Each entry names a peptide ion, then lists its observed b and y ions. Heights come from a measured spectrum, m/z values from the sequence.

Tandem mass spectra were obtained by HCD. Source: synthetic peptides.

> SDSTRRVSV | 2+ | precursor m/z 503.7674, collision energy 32
118.086 4 y1
203.066 11 b2
205.118 11 y2
290.098 2 b3
352.178 9 b6(2+)
359.222 2 y6(2+)
401.712 2 b7(2+)
402.738 100 y7(2+)
445.228 9 b8(2+)
460.288 3 y4
547.247 2 b5
804.469 1 y7

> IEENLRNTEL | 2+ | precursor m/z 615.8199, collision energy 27
132.102 10 y1
243.134 76 b2
261.145 4 y2
362.192 1 y3
372.177 8 b3
435.227 2 b7(2+)
485.751 10 b8(2+)
486.219 5 b4
494.757 1 y8(2+)
550.273 11 b9(2+)
559.278 2 y9(2+)
599.304 3 b5
632.336 21 y5
745.420 12 y6
755.405 8 b6
859.463 30 y7
869.448 8 b7
970.495 28 b8
988.506 100 y8
1099.538 27 b9
1117.548 46 y9

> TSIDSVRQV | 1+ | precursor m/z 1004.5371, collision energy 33
189.087 6 b2
246.145 5 y2
402.246 7 y3
417.198 9 b4
501.314 5 y4
504.230 7 b5
588.346 100 y5
703.373 6 y6
759.400 27 b7
887.458 12 b8

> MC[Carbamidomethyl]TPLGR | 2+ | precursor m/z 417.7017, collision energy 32
175.119 100 y1
221.642 13 y4(2+)
232.140 13 y2
272.166 1 y5(2+)
292.078 17 b2
345.224 9 y3
393.126 2 b3
442.277 80 y4
543.325 63 y5
660.284 4 b6
703.356 37 y6

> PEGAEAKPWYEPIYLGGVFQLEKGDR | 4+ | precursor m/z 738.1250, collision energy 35
159.092 27 y4(3+)
175.119 68 y1
227.103 74 b2
290.146 5 y2
347.167 43 y3
355.161 21 b4
359.198 7 y6(2+)
390.698 3 b8(2+)
423.227 10 y7(2+)
475.262 49 y4
483.738 4 b9(2+)
484.204 19 b5
496.762 44 y8(2+)
546.296 10 y9(2+)
555.241 25 b6
564.642 19 y15(3+)
574.807 23 y10(2+)
603.317 100 y11(2+)
604.305 69 y5
629.791 21 b11(2+)
659.859 59 y12(2+)
678.317 22 b12(2+)
683.336 22 b7
717.389 67 y6
734.859 18 b13(2+)
741.391 81 y13(2+)
756.388 5 y19(3+)
780.389 8 b8
797.933 15 y14(2+)
816.391 11 b14(2+)
845.448 43 y7
846.459 88 y15(2+)
908.466 7 y24(3+)
910.981 7 y16(2+)
992.512 68 y17(2+)
992.516 68 y8
1091.584 15 y9
1134.078 9 y19(2+)
1148.606 19 y10
1205.627 86 y11
1258.574 14 b11
1318.711 29 y12
1481.775 18 y13
1691.911 6 y15

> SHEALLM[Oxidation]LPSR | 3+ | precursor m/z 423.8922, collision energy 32
175.119 20 y1
180.106 14 y3(2+)
225.098 16 b2
262.151 8 y2
326.177 2 b6(2+)
354.141 13 b3
359.204 100 y3
399.694 2 b7(2+)
425.178 30 b4
472.288 45 y4
538.262 55 b5
619.323 17 y5
651.346 46 b6
732.407 1 y6
798.381 10 b7

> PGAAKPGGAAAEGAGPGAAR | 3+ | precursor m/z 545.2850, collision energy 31
155.081 18 b2
175.119 6 y1
226.119 12 b3
236.137 30 y5(2+)
246.156 6 y2
264.648 22 y6(2+)
297.156 18 b4
300.167 6 y7(2+)
317.193 2 y3
318.677 1 b8(2+)
328.677 2 y8(2+)
354.195 10 b9(2+)
374.215 11 y4
389.714 39 b10(2+)
393.199 4 y9(2+)
425.233 49 b11(2+)
428.717 3 y10(2+)
471.267 52 y5
489.754 35 b12(2+)
518.265 36 b13(2+)
522.303 2 b6
528.289 85 y6
553.783 9 b14(2+)
582.294 6 b15(2+)
599.326 28 y7
605.302 13 y15(2+)
636.346 3 b8
656.347 100 y8
669.350 6 y16(2+)
704.868 5 y17(2+)
707.383 10 b9
740.387 10 y18(2+)
768.898 34 y19(2+)
778.421 20 b10
785.390 42 y9
849.458 18 b11
856.427 18 y10
927.464 4 y11
978.500 7 b12
1035.522 4 b13
1106.559 3 b14
1163.580 3 b15
1209.597 10 y15

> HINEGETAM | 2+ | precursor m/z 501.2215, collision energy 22
150.058 84 y1
221.095 37 y2
251.150 2 b2
276.132 1 b5(2+)
322.143 11 y3
340.654 4 b6(2+)
365.193 2 b3
391.177 24 b7(2+)
426.696 8 b8(2+)
494.236 5 b4
551.257 6 b5
680.300 42 b6
781.348 65 b7
852.385 100 b8

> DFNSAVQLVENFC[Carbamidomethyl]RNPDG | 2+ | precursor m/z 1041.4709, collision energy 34
191.066 4 y2
263.103 41 b2
288.119 100 y3
377.146 38 b3
402.162 19 y4
464.178 33 b4
535.215 58 b5
558.263 44 y5
634.283 34 b6
718.294 46 y6
762.342 14 b7
865.362 34 y7
875.426 20 b8
974.494 6 b9
979.405 50 y8
1108.448 86 y9
1207.516 64 y10
1320.600 33 y11
1448.659 27 y12
1547.727 8 y13

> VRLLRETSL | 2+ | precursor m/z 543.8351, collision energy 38
132.102 44 y1
219.134 48 y2
256.177 22 b2
319.727 31 b5(2+)
320.182 4 y3
369.261 9 b3
384.248 22 b6(2+)
434.772 15 b7(2+)
478.288 32 b8(2+)
482.345 24 b4
494.301 17 y8(2+)
605.325 27 y5
718.409 60 y6
831.493 100 y7

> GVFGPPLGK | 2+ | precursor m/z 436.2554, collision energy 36
147.113 12 y1
157.097 16 b2
204.134 20 y2
207.639 1 y4(2+)
256.166 23 y5(2+)
304.166 1 b3
317.218 8 y3
358.211 2 y7(2+)
361.187 1 b4
414.271 49 y4
511.324 100 y5
568.345 64 y6
715.414 26 y7

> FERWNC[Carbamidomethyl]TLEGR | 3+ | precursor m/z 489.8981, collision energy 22
175.119 2 y1
232.140 20 y2
237.637 10 y4(2+)
277.118 10 b2
288.161 4 y5(2+)
310.153 1 b4(2+)
361.183 76 y3
367.174 18 b5(2+)
368.176 14 y6(2+)
447.190 31 b6(2+)
474.267 100 y4
497.714 18 b7(2+)
518.237 2 y8(2+)
554.256 4 b8(2+)
575.315 58 y5
596.288 42 y9(2+)
618.777 1 b9(2+)
619.299 4 b4
660.809 25 y10(2+)
733.342 23 b5
735.345 14 y6
849.388 2 y7
893.372 7 b6
994.420 10 b7
1107.504 1 b8

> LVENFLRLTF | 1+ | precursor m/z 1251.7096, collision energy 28
166.086 2 y1
456.245 8 b4
536.319 8 y4
603.314 23 b5
649.403 8 y5
716.398 9 b6
796.472 12 y6
872.499 47 b7
910.515 100 y7
985.583 13 b8
1086.631 27 b9